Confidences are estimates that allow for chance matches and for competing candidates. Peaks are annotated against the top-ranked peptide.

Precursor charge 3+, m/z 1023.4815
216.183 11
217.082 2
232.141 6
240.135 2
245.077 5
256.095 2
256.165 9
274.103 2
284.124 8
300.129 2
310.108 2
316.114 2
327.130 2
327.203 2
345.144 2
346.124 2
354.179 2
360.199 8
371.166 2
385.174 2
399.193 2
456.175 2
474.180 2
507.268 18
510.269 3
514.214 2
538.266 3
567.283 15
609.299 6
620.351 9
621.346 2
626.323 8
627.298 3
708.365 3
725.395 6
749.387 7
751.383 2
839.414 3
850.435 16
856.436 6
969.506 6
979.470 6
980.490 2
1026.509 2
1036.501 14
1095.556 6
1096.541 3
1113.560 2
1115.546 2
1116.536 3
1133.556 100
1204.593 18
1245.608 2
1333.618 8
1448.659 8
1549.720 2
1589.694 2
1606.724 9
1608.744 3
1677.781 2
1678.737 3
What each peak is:
ion	m/z
y(2) +GR	232.141
y(3) +Q	360.199
y(4) +F	507.268
y(5) +I	620.351
y(6) +E	749.387
y(7) +T	850.435
y(8) +E	979.470
y(9) +G	1036.501
y(10) +P	1133.556
y(10)++	567.283
y(11) +A	1204.593
y(12) +E	1333.618
y(13) +D	1448.659
y(14) +T	1549.720
y(15) +G	1606.724
y(16) +A	1677.781
b(3) +ALA	256.165
b(4) +A	327.203
b(8)	626.323
b(9) +V	725.395
b(10) +M	856.436
b(11) +L	969.506
b(13) +GS	1113.560
y(10)-H2O	1115.546
y(10)-NH3	1116.536
y(15)-NH3	1589.694
b(7)-NH3	538.266
b(8)-NH3	609.299
b(9)-NH3	708.365
b(10)-NH3	839.414
b(13)-H2O	1095.556
b(13)-NH3	1096.541
int. TD	217.082
int. DE	245.077
int. GTD-H2O	256.095
int. GTD	274.103
int. PGE	284.124
int. AGGN	300.129
int. DEA	316.114
int. TDE	346.124
int. PGETE	514.214
int. PGETEI	627.298
Rank 1: ALAAGGNAVMLGSMFAGTDEAPGETEIFQGR (confident)
PTMs: none
Calculated mass: 3067.4379 Da
Matched intensity: 88%
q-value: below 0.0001
Protein match: Inosine-5'-monophosphate dehydrogenase (guaB, A0AAX1K1D5)
Order not fixed by the main ion series: A1-A3, G5-A8, G12-S13, M14-F15, G30-R31

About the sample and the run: The sample originates from Streptococcus mutans serotype C. Sample conditions: material: cytoplasmic membrane; medium: Terleckyj defined medium; genotype: srtA deletion. Enzyme used for proteolysis: trypsin. The instrument was Q Exactive HF.